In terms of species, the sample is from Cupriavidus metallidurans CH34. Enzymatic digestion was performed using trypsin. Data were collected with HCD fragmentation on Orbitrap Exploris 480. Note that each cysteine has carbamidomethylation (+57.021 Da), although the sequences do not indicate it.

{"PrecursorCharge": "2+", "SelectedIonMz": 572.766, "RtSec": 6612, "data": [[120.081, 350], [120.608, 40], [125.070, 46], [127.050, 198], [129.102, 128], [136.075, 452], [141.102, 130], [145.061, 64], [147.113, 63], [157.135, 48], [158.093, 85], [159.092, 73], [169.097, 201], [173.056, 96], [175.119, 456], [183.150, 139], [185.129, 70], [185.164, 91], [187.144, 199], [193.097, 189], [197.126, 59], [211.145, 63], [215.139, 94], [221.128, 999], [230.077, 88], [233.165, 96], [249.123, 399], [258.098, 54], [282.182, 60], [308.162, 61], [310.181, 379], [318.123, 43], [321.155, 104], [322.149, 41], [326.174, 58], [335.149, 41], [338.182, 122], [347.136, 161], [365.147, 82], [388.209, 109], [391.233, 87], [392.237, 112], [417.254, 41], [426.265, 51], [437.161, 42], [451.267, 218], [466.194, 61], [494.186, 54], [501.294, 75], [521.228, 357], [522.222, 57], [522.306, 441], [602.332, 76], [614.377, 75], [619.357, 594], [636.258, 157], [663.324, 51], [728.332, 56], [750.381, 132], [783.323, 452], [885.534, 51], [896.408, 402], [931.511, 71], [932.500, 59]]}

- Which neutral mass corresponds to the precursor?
  The expression (m/z − 1.00728) × 2 evaluates to 1143.517 Da.

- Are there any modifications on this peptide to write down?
  None.

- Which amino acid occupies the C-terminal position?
  R (arginine).

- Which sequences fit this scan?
  TFIFDWCR
Match probability: 0.99
Close rivals: nothing close

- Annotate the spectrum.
  221.128 a2, 175.119 y1, 783.323 y5, 896.408 y6, 249.123 b2, 521.228 y3, 120.081 immonium F, 636.258 y4, 158.093 y1-NH3, 159.092 immonium W, 318.123 y2-NH3, 335.149 y2
Likely co-fragmented peptide: GDGYTILIHHIGMSTAPALYR/4 at m/z 572.30, with 173.056 b2, 230.077 b3, 338.182 y2, 451.267 y3, 494.186 b5, 522.306 y4, 619.357 y5